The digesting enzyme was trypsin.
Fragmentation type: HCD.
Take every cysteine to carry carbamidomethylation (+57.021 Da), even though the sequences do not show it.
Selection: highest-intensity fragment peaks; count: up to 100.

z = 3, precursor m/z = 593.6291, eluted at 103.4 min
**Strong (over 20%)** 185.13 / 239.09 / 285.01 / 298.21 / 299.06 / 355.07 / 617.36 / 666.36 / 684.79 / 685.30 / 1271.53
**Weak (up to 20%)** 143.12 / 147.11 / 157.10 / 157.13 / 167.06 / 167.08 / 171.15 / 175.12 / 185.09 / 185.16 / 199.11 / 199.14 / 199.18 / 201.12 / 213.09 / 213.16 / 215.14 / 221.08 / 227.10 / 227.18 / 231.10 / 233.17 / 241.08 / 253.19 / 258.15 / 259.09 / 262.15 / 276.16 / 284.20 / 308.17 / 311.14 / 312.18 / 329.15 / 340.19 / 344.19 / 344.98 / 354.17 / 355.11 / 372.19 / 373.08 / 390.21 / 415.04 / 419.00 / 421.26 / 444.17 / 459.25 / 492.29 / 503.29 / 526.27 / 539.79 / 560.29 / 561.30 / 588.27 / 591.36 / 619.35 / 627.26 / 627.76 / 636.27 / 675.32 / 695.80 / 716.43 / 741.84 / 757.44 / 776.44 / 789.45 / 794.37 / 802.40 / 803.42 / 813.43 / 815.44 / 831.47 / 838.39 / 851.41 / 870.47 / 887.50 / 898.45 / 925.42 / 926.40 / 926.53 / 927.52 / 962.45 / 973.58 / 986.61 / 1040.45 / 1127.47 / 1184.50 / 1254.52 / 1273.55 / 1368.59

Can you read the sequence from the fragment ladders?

At charge 3+, a precursor m/z of 593.6291 gives a neutral mass of 1777.865 Da.

y ladder as read from the C-terminus, with water plus a proton (19.018) as the base:
y1 175.12: +156.10 = R
y2 312.18: +137.06 = H
y3 459.25: +147.07 = F
y4 560.29: +101.04 = T
y5 675.32: +115.03 = D
y6 838.39: +163.07 = Y
y7 925.42: +87.03 = S
y8 1040.45: +115.03 = D
y9 1127.47: +87.02 = S
y10 1184.50: +57.03 = G
y11 1271.53: +87.03 = S
y12 1368.59: +97.06 = P
Mass difference, last y ion to MH+: 410.28 = a gap that this step does not resolve

b ladder, starting at 1.007 for a proton, read from the N-terminus:
b2 185.13: +184.12 = a mass that would fit A + L/I
b3 298.21: +113.08 = L/I

Between the cleavages of b 298.21 and y 1368.59, by the precursor mass: 113.08 = L/I

Combined: <184.12>LLPSGSDSYDTFHR. These steps give only the mass of each gap. L = Leu or Ile.

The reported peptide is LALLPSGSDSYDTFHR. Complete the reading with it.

184.12: LA, 184.121 by calculation
Peptide mass: 1777.864 Da (calculated).

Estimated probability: 99%
Fragment annotation:
a2 157.13
y1 175.12
b2 185.13
b3 298.21
y2 312.18
int PSGS 329.15
int PSGSD 444.17
y3 459.25
y4 560.29
y11-H2O^2 627.26
y11-NH3^2 627.76
y11^2 636.27
y5 675.32
y12^2 684.79
y12^2 iso1 685.30
y6 838.39
y7 925.42
y8 1040.45
y9 1127.47
y10 1184.50
y11-NH3 1254.52
y11 1271.53
y12 1368.59